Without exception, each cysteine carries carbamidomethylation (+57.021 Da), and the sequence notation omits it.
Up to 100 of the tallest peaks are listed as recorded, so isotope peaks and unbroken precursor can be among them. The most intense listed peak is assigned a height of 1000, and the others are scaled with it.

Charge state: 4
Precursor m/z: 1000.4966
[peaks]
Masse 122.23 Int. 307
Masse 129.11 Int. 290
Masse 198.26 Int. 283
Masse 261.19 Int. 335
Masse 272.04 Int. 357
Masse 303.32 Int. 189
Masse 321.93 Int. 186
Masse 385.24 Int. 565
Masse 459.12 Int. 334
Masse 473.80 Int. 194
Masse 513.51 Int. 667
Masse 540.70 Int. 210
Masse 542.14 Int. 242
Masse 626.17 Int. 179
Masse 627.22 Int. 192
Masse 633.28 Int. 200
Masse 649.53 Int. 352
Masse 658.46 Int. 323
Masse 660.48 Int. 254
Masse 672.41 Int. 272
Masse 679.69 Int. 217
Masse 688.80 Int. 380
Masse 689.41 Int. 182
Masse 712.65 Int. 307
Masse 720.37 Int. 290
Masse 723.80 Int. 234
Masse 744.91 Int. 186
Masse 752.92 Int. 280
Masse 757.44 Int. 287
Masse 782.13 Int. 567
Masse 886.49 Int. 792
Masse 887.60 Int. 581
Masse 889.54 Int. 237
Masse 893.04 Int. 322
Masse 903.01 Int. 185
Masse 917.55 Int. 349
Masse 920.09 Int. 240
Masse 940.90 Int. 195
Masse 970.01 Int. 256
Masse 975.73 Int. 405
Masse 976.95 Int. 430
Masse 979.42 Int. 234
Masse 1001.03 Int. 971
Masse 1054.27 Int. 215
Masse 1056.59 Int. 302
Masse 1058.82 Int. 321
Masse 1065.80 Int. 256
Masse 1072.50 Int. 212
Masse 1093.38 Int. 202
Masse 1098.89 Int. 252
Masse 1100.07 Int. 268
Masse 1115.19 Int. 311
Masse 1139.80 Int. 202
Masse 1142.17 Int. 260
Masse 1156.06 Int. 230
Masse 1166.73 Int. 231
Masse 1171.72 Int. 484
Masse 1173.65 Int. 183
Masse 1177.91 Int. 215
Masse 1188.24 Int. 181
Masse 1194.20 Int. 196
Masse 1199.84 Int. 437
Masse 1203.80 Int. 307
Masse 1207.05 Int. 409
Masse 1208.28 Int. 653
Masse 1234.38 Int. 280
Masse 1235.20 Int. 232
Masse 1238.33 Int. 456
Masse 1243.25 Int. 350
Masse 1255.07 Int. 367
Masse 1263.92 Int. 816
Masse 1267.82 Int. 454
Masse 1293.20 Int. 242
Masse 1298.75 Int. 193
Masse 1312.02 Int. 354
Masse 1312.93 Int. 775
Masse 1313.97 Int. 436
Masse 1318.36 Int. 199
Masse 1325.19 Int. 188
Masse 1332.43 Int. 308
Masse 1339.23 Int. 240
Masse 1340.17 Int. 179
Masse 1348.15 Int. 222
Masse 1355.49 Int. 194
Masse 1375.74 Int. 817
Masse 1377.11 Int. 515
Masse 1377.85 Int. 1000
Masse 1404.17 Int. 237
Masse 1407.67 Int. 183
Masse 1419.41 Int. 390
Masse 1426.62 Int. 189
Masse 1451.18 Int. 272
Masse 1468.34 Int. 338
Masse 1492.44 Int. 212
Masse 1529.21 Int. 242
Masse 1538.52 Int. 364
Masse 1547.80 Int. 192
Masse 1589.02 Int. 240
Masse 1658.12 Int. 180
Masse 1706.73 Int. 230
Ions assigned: -
Leading candidate: unknown

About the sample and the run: Organism of origin: Homo sapiens. Sample details: strain: HEK293T; material: cell lysate, soluble fraction; genotype: overexpression of SFB-tagged TLK2 wild type; treatment: bait SFB-TLK2; time: 24 hours after transfection; medium: DMEM with 10% fetal bovine serum; extract: tandem affinity purification (streptavidin, S-protein). MS/MS acquired on Orbitrap Fusion. Fragment masses are of low resolution, good to about 0.5 m/z.